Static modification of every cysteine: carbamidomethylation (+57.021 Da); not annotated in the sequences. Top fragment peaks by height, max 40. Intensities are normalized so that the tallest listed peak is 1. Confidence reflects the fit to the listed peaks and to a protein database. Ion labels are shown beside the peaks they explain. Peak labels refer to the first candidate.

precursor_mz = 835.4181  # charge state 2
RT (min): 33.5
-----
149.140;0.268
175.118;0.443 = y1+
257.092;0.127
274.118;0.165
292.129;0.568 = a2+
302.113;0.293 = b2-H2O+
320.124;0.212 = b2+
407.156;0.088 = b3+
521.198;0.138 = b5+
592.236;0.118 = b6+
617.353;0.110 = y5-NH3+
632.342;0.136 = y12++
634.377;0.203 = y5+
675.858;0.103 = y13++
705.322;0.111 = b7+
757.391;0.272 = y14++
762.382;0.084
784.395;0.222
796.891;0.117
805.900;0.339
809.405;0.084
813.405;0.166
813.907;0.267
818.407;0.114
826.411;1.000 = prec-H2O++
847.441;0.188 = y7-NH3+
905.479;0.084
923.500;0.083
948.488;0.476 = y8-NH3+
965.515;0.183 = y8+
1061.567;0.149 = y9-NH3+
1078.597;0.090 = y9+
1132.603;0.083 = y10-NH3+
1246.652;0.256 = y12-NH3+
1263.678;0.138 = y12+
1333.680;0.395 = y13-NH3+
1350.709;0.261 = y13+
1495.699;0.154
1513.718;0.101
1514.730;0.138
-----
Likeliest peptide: [Acetyl]-NYSGGAITTEFGVRR
Match probability: 0.85
Not ruled out: -
Elemental formula: C72H112N22O24 | Share of listed intensity explained: 71% | Bonds covered: 8 of 14 | Organism: Flavobacterium johnsoniae | Neutral mass: 1668.822 Da | Residues the ladder does not order: T8-E10, F11-R14

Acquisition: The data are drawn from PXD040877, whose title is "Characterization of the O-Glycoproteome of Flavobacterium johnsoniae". Derived from Flavobacterium johnsoniae UW101. Conditions of this sample: strain: UW101; extract: SDS-PAGE gel bands, trypsin digest. The protease here was trypsin. Instrument: Orbitrap Fusion Lumos.